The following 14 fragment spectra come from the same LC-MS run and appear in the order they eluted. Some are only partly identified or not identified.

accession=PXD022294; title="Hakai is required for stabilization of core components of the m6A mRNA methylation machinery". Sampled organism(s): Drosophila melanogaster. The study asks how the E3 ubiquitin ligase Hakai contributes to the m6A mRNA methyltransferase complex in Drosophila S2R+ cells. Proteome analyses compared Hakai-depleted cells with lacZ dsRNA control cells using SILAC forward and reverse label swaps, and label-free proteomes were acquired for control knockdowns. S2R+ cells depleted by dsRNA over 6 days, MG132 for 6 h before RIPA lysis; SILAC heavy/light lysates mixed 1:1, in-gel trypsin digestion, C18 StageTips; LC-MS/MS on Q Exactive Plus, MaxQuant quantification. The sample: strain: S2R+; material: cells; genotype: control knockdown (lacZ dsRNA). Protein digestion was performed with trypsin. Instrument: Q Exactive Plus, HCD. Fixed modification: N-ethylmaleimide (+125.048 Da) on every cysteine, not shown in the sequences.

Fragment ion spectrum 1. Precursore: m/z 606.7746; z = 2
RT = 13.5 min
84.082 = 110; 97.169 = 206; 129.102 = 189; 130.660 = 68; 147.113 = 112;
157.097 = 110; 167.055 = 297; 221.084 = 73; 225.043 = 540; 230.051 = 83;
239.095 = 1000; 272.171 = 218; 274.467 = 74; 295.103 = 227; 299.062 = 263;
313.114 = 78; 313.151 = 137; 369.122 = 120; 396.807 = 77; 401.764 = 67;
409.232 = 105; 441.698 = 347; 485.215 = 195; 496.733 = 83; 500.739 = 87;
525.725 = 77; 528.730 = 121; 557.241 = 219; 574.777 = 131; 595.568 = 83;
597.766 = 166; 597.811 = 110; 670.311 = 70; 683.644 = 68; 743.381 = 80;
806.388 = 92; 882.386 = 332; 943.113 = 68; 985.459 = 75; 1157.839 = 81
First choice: VGSSPDNM[Oxidation]HPR (0.98)
Elemental formula: C48H77N17O18S
Mass error: -0.6 ppm
Cleavages seen: 7 of 10
Peak identities:
84.082 = 110 (unassigned); 97.169 = 206 (unassigned); 129.102 = 189 (a2); 130.660 = 68 (unassigned); 147.113 = 112 (unassigned);
157.097 = 110 (b2); 167.055 = 297 (unassigned); 221.084 = 73 (unassigned); 225.043 = 540 (unassigned); 230.051 = 83 (unassigned);
239.095 = 1000 (unassigned); 272.171 = 218 (y2); 274.467 = 74 (unassigned); 295.103 = 227 (unassigned); 299.062 = 263 (unassigned);
313.114 = 78 (unassigned); 313.151 = 137 (b4-H2O); 369.122 = 120 (unassigned); 396.807 = 77 (unassigned); 401.764 = 67 (unassigned);
409.232 = 105 (y3); 441.698 = 347 (y7^2); 485.215 = 195 (y8^2); 496.733 = 83 (y9-CH4SO^2); 500.739 = 87 (unassigned);
525.725 = 77 (unassigned); 528.730 = 121 (y9^2); 557.241 = 219 (y10^2); 574.777 = 131 (precursor-CH4SO^2); 595.568 = 83 (unassigned);
597.766 = 166 (precursor-H2O^2); 597.811 = 110 (unassigned); 670.311 = 70 (y5); 683.644 = 68 (unassigned); 743.381 = 80 (unassigned);
806.388 = 92 (unassigned); 882.386 = 332 (y7); 943.113 = 68 (unassigned); 985.459 = 75 (unassigned); 1157.839 = 81 (unassigned)

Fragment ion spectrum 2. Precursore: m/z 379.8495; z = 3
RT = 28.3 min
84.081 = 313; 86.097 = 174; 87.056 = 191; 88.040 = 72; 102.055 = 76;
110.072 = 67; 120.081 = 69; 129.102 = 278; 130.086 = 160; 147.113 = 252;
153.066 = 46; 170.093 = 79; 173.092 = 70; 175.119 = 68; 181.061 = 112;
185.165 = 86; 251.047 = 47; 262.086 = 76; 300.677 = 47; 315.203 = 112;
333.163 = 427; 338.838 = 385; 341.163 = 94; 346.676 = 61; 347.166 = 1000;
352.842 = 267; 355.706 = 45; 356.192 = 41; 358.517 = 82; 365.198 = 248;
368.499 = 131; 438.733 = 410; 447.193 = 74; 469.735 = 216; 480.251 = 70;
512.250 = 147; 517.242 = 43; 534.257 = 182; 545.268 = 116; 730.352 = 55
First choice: none found

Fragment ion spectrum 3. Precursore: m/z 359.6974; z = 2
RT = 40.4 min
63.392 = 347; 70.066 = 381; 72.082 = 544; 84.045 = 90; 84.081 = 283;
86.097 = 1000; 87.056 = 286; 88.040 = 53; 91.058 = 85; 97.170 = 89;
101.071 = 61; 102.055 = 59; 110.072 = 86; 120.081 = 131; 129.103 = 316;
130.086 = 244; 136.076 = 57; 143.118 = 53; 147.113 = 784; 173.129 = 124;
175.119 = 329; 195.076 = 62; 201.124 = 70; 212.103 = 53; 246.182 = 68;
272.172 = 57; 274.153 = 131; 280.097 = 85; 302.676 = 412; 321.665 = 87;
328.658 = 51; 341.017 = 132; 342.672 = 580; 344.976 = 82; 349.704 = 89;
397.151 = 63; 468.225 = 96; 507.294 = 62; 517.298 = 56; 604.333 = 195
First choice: no reliable match

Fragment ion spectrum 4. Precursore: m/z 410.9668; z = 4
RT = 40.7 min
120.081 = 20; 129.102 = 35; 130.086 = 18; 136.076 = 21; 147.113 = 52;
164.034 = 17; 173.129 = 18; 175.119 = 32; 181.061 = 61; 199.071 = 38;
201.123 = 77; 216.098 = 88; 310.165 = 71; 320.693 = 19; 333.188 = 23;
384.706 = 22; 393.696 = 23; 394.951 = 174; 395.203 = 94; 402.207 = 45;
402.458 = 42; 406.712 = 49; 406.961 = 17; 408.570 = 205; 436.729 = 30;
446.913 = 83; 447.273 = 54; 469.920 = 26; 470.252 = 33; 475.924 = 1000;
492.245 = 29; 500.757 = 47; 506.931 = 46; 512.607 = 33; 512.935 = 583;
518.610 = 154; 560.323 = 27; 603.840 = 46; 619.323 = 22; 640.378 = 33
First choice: SQSDSSRPRPPLTGR (0.90)
Elemental formula: C66H113N25O24
Mass error: -0.6 ppm
Cleavages seen: 8 of 14
Peak identities:
120.081 = 20 (unassigned); 129.102 = 35 (unassigned); 130.086 = 18 (unassigned); 136.076 = 21 (unassigned); 147.113 = 52 (unassigned);
164.034 = 17 (unassigned); 173.129 = 18 (unassigned); 175.119 = 32 (y1); 181.061 = 61 (unassigned); 199.071 = 38 (b2-NH3);
201.123 = 77 (unassigned); 216.098 = 88 (b2); 310.165 = 71 (unassigned); 320.693 = 19 (y6^2); 333.188 = 23 (y3);
384.706 = 22 (unassigned); 393.696 = 23 (unassigned); 394.951 = 174 (unassigned); 395.203 = 94 (unassigned); 402.207 = 45 (unassigned);
402.458 = 42 (unassigned); 406.712 = 49 (precursor-NH3^4); 406.961 = 17 (precursor-NH3^4 iso1); 408.570 = 205 (y11^3); 436.729 = 30 (unassigned);
446.913 = 83 (y12^3); 447.273 = 54 (y8^2); 469.920 = 26 (unassigned); 470.252 = 33 (unassigned); 475.924 = 1000 (y13^3);
492.245 = 29 (unassigned); 500.757 = 47 (unassigned); 506.931 = 46 (unassigned); 512.607 = 33 (unassigned); 512.935 = 583 (unassigned);
518.610 = 154 (y14^3); 560.323 = 27 (y10-NH3^2); 603.840 = 46 (y11-NH3^2); 619.323 = 22 (unassigned); 640.378 = 33 (y6)

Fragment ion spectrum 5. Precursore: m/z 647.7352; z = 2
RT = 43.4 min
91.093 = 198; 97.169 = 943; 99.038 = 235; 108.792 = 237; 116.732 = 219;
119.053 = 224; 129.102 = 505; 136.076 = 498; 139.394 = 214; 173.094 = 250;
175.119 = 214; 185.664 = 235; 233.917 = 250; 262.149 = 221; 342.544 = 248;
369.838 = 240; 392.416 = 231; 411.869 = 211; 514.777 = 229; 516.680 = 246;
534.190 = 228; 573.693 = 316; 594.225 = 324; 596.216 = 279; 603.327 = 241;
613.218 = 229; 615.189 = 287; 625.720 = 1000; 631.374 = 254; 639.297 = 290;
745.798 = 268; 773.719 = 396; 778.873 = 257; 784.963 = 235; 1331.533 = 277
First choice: unassigned

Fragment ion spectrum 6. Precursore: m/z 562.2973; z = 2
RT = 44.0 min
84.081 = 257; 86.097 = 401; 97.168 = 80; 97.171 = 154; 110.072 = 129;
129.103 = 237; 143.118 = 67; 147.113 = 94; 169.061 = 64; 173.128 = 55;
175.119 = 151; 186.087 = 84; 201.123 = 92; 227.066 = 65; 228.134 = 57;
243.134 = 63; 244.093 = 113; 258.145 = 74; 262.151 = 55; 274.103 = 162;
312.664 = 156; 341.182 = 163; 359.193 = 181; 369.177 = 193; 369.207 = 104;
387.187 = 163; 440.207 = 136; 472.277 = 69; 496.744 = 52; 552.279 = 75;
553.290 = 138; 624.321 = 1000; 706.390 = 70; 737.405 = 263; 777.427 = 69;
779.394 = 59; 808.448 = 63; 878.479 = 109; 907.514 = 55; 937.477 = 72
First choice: ESGILPHQSR (0.90)
Elemental formula: C47H78N16O16
Mass error: +1.7 ppm
Cleavages seen: 6 of 9
Peak identities:
84.081 = 257 (unassigned); 86.097 = 401 (immonium L/I); 97.168 = 80 (unassigned); 97.171 = 154 (unassigned); 110.072 = 129 (immonium H);
129.103 = 237 (unassigned); 143.118 = 67 (unassigned); 147.113 = 94 (unassigned); 169.061 = 64 (unassigned); 173.128 = 55 (unassigned);
175.119 = 151 (y1); 186.087 = 84 (unassigned); 201.123 = 92 (unassigned); 227.066 = 65 (unassigned); 228.134 = 57 (unassigned);
243.134 = 63 (unassigned); 244.093 = 113 (unassigned); 258.145 = 74 (internal SGI); 262.151 = 55 (y2); 274.103 = 162 (b3);
312.664 = 156 (y5^2); 341.182 = 163 (unassigned); 359.193 = 181 (a4); 369.177 = 193 (b4-H2O); 369.207 = 104 (y6^2);
387.187 = 163 (b4); 440.207 = 136 (unassigned); 472.277 = 69 (unassigned); 496.744 = 52 (unassigned); 552.279 = 75 (unassigned);
553.290 = 138 (precursor-H2O^2); 624.321 = 1000 (y5); 706.390 = 70 (unassigned); 737.405 = 263 (y6); 777.427 = 69 (unassigned);
779.394 = 59 (unassigned); 808.448 = 63 (unassigned); 878.479 = 109 (unassigned); 907.514 = 55 (y8); 937.477 = 72 (unassigned)

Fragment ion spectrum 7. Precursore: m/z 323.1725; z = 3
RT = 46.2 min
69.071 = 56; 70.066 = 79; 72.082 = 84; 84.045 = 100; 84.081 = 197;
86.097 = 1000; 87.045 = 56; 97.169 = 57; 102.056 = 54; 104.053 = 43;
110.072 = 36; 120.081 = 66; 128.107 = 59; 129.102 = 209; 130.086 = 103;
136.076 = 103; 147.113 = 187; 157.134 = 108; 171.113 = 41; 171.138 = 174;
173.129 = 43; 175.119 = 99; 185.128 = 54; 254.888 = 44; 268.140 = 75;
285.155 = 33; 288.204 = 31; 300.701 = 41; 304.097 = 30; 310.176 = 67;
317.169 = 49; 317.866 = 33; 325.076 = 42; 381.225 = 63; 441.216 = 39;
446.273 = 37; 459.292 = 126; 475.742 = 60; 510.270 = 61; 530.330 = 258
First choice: QRLEMYK (0.65)
Peak identities:
69.071 = 56 (unassigned); 70.066 = 79 (unassigned); 72.082 = 84 (unassigned); 84.045 = 100 (immonium E-H2O); 84.081 = 197 (immonium K-NH3);
86.097 = 1000 (immonium L/I); 87.045 = 56 (unassigned); 97.169 = 57 (unassigned); 102.056 = 54 (immonium E); 104.053 = 43 (immonium M);
110.072 = 36 (unassigned); 120.081 = 66 (unassigned); 128.107 = 59 (unassigned); 129.102 = 209 (y1-H2O); 130.086 = 103 (y1-NH3);
136.076 = 103 (immonium Y); 147.113 = 187 (y1); 157.134 = 108 (unassigned); 171.113 = 41 (unassigned); 171.138 = 174 (unassigned);
173.129 = 43 (unassigned); 175.119 = 99 (unassigned); 185.128 = 54 (unassigned); 254.888 = 44 (unassigned); 268.140 = 75 (b2-NH3);
285.155 = 33 (unassigned); 288.204 = 31 (unassigned); 300.701 = 41 (unassigned); 304.097 = 30 (unassigned); 310.176 = 67 (y2);
317.169 = 49 (precursor-H2O^3); 317.866 = 33 (unassigned); 325.076 = 42 (unassigned); 381.225 = 63 (b3-NH3); 441.216 = 39 (y3);
446.273 = 37 (unassigned); 459.292 = 126 (unassigned); 475.742 = 60 (unassigned); 510.270 = 61 (b4-NH3); 530.330 = 258 (unassigned)

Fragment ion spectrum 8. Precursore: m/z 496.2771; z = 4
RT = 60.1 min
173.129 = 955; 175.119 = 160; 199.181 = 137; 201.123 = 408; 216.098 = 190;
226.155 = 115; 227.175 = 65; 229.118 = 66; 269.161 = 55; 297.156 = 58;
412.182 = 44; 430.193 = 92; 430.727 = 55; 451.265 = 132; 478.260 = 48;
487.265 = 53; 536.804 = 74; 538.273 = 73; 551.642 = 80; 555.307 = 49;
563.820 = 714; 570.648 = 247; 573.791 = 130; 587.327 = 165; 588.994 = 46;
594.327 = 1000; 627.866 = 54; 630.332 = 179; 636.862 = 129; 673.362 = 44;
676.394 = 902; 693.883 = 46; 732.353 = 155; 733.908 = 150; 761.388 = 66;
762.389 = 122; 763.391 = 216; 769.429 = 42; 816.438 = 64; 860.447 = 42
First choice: unassigned

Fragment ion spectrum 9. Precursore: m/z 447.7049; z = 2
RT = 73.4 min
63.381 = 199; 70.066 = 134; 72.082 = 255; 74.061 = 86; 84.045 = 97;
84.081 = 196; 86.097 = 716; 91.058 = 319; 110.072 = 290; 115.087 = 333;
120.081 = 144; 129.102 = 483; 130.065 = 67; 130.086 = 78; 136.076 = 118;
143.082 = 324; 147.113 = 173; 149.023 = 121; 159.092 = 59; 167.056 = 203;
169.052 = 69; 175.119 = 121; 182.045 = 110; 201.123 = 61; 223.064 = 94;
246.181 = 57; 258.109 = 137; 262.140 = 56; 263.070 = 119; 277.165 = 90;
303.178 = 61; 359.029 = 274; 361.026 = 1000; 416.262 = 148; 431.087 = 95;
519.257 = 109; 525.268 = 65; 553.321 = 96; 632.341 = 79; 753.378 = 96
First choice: DM[Oxidation]IAWDK (0.70)
Peak identities:
63.381 = 199 (unassigned); 70.066 = 134 (unassigned); 72.082 = 255 (unassigned); 74.061 = 86 (unassigned); 84.045 = 97 (unassigned);
84.081 = 196 (immonium K-NH3); 86.097 = 716 (immonium L/I); 91.058 = 319 (unassigned); 110.072 = 290 (unassigned); 115.087 = 333 (unassigned);
120.081 = 144 (unassigned); 129.102 = 483 (y1-H2O); 130.065 = 67 (unassigned); 130.086 = 78 (y1-NH3); 136.076 = 118 (unassigned);
143.082 = 324 (unassigned); 147.113 = 173 (y1); 149.023 = 121 (unassigned); 159.092 = 59 (immonium W); 167.056 = 203 (unassigned);
169.052 = 69 (unassigned); 175.119 = 121 (unassigned); 182.045 = 110 (unassigned); 201.123 = 61 (unassigned); 223.064 = 94 (unassigned);
246.181 = 57 (unassigned); 258.109 = 137 (unassigned); 262.140 = 56 (y2); 263.070 = 119 (b2); 277.165 = 90 (unassigned);
303.178 = 61 (unassigned); 359.029 = 274 (unassigned); 361.026 = 1000 (unassigned); 416.262 = 148 (unassigned); 431.087 = 95 (unassigned);
519.257 = 109 (y4); 525.268 = 65 (unassigned); 553.321 = 96 (unassigned); 632.341 = 79 (y5); 753.378 = 96 (unassigned)

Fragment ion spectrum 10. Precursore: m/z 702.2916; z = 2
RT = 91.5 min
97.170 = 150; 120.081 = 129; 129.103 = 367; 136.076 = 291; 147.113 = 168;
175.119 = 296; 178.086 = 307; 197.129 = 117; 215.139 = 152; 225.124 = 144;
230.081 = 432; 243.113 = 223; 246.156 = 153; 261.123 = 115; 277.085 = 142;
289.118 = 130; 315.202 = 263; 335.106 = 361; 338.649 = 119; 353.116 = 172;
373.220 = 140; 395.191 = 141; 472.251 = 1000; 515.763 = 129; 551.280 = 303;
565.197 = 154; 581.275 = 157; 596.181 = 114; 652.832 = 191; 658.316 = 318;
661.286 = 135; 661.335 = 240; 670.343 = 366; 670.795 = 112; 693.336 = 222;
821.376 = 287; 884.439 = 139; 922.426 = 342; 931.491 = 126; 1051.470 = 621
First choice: unknown

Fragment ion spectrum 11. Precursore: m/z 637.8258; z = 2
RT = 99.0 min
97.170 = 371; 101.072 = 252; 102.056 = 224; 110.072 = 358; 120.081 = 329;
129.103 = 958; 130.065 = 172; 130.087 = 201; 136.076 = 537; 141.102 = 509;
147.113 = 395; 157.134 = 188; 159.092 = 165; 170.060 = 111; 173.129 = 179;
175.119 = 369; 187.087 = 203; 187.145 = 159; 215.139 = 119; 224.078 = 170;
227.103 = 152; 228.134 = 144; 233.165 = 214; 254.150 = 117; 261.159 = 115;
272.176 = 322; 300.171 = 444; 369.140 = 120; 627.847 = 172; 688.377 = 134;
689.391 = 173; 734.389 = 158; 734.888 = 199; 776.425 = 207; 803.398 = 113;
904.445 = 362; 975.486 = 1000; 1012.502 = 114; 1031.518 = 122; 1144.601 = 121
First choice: LWATDSNQALR (0.85)
Elemental formula: C55H87N17O18
Mass error: -3.5 ppm
Cleavages seen: 5 of 10
Peak identities:
97.170 = 371 (unassigned); 101.072 = 252 (immonium Q); 102.056 = 224 (unassigned); 110.072 = 358 (unassigned); 120.081 = 329 (unassigned);
129.103 = 958 (unassigned); 130.065 = 172 (unassigned); 130.087 = 201 (unassigned); 136.076 = 537 (unassigned); 141.102 = 509 (unassigned);
147.113 = 395 (unassigned); 157.134 = 188 (unassigned); 159.092 = 165 (immonium W); 170.060 = 111 (unassigned); 173.129 = 179 (unassigned);
175.119 = 369 (y1); 187.087 = 203 (unassigned); 187.145 = 159 (unassigned); 215.139 = 119 (unassigned); 224.078 = 170 (unassigned);
227.103 = 152 (unassigned); 228.134 = 144 (unassigned); 233.165 = 214 (unassigned); 254.150 = 117 (unassigned); 261.159 = 115 (unassigned);
272.176 = 322 (a2); 300.171 = 444 (b2); 369.140 = 120 (unassigned); 627.847 = 172 (unassigned); 688.377 = 134 (y6);
689.391 = 173 (unassigned); 734.389 = 158 (unassigned); 734.888 = 199 (unassigned); 776.425 = 207 (unassigned); 803.398 = 113 (y7);
904.445 = 362 (y8); 975.486 = 1000 (y9); 1012.502 = 114 (unassigned); 1031.518 = 122 (unassigned); 1144.601 = 121 (unassigned)

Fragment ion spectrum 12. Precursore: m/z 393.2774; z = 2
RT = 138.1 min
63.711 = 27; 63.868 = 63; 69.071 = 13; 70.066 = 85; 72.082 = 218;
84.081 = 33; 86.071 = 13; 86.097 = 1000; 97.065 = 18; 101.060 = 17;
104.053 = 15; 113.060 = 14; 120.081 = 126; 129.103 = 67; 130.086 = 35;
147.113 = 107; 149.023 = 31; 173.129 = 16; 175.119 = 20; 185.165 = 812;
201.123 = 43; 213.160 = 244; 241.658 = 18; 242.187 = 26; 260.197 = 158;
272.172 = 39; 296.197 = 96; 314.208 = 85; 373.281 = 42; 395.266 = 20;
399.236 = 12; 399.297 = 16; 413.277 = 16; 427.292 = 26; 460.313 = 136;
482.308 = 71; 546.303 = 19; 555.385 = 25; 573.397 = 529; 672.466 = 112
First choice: LVISILK (0.98)
Elemental formula: C38H72N8O9
Mass error: -2.5 ppm
Cleavages seen: 6 of 6
Peak identities:
63.711 = 27 (unassigned); 63.868 = 63 (unassigned); 69.071 = 13 (unassigned); 70.066 = 85 (unassigned); 72.082 = 218 (immonium V);
84.081 = 33 (immonium K-NH3); 86.071 = 13 (unassigned); 86.097 = 1000 (immonium L/I); 97.065 = 18 (unassigned); 101.060 = 17 (unassigned);
104.053 = 15 (unassigned); 113.060 = 14 (unassigned); 120.081 = 126 (unassigned); 129.103 = 67 (y1-H2O); 130.086 = 35 (y1-NH3);
147.113 = 107 (y1); 149.023 = 31 (unassigned); 173.129 = 16 (internal IS-CO); 175.119 = 20 (unassigned); 185.165 = 812 (a2);
201.123 = 43 (internal IS); 213.160 = 244 (b2); 241.658 = 18 (unassigned); 242.187 = 26 (y2-H2O); 260.197 = 158 (y2);
272.172 = 39 (unassigned); 296.197 = 96 (internal ISI-H2O); 314.208 = 85 (internal ISI); 373.281 = 42 (y3); 395.266 = 20 (b4-H2O);
399.236 = 12 (unassigned); 399.297 = 16 (unassigned); 413.277 = 16 (b4); 427.292 = 26 (internal ISIL); 460.313 = 136 (y4);
482.308 = 71 (unassigned); 546.303 = 19 (unassigned); 555.385 = 25 (y5-H2O); 573.397 = 529 (y5); 672.466 = 112 (y6)

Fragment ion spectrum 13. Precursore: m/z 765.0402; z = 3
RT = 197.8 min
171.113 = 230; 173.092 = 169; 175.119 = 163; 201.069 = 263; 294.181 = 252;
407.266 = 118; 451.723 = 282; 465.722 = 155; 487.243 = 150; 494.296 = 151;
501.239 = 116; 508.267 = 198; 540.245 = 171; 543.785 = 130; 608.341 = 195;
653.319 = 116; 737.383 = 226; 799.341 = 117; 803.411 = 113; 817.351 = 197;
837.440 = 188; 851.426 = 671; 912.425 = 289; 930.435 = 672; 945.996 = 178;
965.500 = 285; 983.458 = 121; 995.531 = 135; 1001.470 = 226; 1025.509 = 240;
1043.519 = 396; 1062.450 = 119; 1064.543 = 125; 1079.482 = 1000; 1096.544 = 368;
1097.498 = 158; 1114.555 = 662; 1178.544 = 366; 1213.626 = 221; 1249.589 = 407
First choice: unidentified

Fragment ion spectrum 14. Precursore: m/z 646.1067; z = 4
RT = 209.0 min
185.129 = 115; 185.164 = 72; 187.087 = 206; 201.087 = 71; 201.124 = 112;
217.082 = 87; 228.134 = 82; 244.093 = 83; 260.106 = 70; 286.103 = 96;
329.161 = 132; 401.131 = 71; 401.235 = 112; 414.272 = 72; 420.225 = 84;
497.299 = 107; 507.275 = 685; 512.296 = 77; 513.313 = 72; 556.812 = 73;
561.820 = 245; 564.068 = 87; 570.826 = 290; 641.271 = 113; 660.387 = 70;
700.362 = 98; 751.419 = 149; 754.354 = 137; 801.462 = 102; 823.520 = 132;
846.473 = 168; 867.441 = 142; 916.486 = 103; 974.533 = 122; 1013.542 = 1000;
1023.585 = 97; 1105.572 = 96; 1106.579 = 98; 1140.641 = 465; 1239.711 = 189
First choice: none found